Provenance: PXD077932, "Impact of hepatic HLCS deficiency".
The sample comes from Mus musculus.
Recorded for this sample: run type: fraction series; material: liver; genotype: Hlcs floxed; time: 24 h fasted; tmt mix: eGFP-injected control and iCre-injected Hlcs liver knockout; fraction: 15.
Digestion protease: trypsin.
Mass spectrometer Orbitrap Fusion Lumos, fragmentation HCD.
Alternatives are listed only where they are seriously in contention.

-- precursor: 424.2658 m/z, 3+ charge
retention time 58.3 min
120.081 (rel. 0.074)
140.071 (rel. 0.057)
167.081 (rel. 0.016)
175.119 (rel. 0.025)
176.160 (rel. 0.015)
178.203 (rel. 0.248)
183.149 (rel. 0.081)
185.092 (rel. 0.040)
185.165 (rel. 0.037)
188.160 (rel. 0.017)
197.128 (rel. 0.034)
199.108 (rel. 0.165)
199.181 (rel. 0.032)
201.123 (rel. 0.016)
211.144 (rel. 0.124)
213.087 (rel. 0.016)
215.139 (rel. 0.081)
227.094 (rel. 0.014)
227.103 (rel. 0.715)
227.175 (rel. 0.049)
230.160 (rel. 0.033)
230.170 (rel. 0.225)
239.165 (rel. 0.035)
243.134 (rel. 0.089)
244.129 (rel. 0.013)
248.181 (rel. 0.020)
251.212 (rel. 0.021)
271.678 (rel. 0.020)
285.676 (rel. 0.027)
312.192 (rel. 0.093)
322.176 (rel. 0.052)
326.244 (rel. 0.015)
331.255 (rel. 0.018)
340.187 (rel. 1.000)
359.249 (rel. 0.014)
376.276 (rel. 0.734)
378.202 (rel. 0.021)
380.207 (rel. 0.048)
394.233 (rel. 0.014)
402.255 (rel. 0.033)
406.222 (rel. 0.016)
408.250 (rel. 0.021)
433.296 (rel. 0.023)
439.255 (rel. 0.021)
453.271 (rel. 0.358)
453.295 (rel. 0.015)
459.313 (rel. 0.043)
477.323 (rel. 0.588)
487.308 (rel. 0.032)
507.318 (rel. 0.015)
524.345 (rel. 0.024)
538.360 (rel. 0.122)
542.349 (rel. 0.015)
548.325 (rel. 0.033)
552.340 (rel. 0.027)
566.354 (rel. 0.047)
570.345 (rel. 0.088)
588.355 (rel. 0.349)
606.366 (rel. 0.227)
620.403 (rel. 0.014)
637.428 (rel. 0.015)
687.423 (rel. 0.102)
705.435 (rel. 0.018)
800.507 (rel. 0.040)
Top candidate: LPEILVETK[TMT6plex]
Match confidence: very strong, 99%
Runners-up: -
Calculated monoisotopic mass: 1269.7747 Da | Backbone bonds with an ion: 7 of 8 | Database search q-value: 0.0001 | Organism: Mus musculus | Measured neutral mass: 1269.776 Da | Stretches of unproven order: L1-P2
Identified fragments: 183.149 a2+, 199.108 internal-PE-CO, 199.181 internal-IL-CO, 211.144 b2+, 215.139 internal-EI-CO, 227.103 internal-PE, 227.175 internal-IL, 230.160 y2-H2O++, 230.170 intact tag, 239.165 y2++, 243.134 internal-EI, 312.192 a3+, 322.176 b3-H2O+, 326.244 internal-ILV, 340.187 b3+, 359.249 y1-NH3+, 376.276 y1+, 453.271 b4+, 459.313 y2-H2O+, 477.323 y2+, 538.360 a5+, 552.340 internal-PEILV, 566.354 b5+, 570.345 y8-H2O++, 588.355 y3-H2O+, 606.366 y3+, 687.423 y4-H2O+, 705.435 y4+, 800.507 y5-H2O+